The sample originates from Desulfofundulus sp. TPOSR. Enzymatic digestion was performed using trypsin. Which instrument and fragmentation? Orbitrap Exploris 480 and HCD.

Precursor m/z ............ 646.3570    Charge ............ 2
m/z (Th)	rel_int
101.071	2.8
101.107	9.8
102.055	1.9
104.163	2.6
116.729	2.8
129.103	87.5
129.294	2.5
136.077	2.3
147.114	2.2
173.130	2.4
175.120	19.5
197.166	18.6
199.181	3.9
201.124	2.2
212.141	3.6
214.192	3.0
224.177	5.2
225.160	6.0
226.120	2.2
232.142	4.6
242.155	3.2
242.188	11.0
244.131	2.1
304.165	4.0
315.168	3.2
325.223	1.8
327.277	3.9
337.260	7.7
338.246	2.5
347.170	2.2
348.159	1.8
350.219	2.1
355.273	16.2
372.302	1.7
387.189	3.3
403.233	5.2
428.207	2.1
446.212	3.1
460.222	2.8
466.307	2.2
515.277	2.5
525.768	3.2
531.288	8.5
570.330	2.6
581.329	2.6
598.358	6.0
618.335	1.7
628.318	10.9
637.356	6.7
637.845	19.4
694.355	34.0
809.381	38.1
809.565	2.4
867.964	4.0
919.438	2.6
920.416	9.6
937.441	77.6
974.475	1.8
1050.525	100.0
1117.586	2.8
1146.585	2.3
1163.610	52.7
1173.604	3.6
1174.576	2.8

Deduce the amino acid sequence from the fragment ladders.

Precursor at m/z 646.3570 and 2+, hence neutral mass 1290.699 Da.

For the y series, read from the C-terminus and start from water plus a proton (19.018):
y1 175.120: +156.102 = R
y2 304.165: +129.045 = E
y3 403.233: +99.068 = V
y4 531.288: +128.055 = Q
y5 694.355: +163.067 = Y
y6 809.381: +115.026 = D
y7 937.441: +128.060 = Q
y8 1050.525: +113.084 = L/I
y9 1163.610: +113.085 = L/I
Spacing between the final y ion and MH+: 128.10 = K

b-ion series, N-terminus onward, starting at 1.007 (a proton):
b2 242.188: +241.181 = a gap that could be K + L/I
b3 355.273: +113.085 = L/I
b5 598.358: +243.085 = a gap that could be D + Q, or E + N, or G + W
b 1117.586: +519.228 = residues not identified by this step
Delta mass, final b ion to full peptide (MH+ minus water): 156.11 = R

The spectrum is assigned to KLIQDYQVER, calculated mass 1290.693 Da. Caveat: nothing in these steps tells L from I.

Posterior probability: 0.99
Peaks accounted for: 101.071 = immonium Q | 101.107 = a1 | 102.055 = immonium E | 136.077 = immonium Y | 175.120 = y1 | 214.192 = a2 | 224.177 = b2-H2O | 225.160 = b2-NH3 | 242.188 = b2 | 304.165 = y2 | 327.277 = a3 | 337.260 = b3-H2O | 338.246 = b3-NH3 | 355.273 = b3 | 403.233 = y3 | 460.222 = y7-H2O 2+ | 466.307 = b4-NH3 | 525.768 = y8 2+ | 531.288 = y4 | 581.329 = b5-NH3 | 598.358 = b5 | 637.356 = p-H2O 2+ | 637.845 = p-NH3 2+ | 694.355 = y5 | 809.381 = y6 | 919.438 = y7-H2O | 920.416 = y7-NH3 | 937.441 = y7 | 1050.525 = y8 | 1117.586 = b9 | 1146.585 = y9-NH3 | 1163.610 = y9